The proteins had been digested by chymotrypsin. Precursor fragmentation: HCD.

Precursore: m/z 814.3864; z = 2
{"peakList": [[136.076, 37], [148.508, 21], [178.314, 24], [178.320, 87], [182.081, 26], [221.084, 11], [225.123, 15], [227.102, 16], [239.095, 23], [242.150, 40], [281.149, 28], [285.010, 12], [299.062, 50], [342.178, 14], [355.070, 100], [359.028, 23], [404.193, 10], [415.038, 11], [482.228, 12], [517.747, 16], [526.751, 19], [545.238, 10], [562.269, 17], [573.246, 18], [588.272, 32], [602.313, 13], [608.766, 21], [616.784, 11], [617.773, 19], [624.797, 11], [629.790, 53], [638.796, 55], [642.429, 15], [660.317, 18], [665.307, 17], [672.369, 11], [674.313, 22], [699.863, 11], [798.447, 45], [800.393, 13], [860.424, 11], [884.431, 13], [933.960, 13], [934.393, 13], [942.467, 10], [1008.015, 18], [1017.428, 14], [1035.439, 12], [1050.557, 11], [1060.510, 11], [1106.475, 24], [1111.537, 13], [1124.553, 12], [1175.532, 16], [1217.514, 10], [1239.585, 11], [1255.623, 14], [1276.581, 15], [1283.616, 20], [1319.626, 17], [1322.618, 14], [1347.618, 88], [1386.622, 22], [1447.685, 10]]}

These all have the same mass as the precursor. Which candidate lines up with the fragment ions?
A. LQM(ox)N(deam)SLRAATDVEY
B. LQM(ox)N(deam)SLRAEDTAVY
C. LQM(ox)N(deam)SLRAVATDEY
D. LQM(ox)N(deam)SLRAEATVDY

Choice B (LQM(ox)N(deam)SLRAEDTAVY).

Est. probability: 0.99
What each peak is: 136.076 immonium Y | 182.081 y1 | 225.123 b2-NH3 | 242.150 b2 | 281.149 y2 | 588.272 b10^2 | 629.790 b11-H2O^2 | 638.796 b11^2 | 665.307 b12-H2O^2 | 674.313 b12^2 | 860.424 b7 | 1060.510 b9 | 1111.537 b10-CH4SO | 1124.553 y10 | 1175.532 b10 | 1239.585 y11 | 1276.581 b11 | 1283.616 b12-CH4SO | 1319.626 a12 | 1322.618 y12-CH4SO | 1347.618 b12 | 1386.622 y12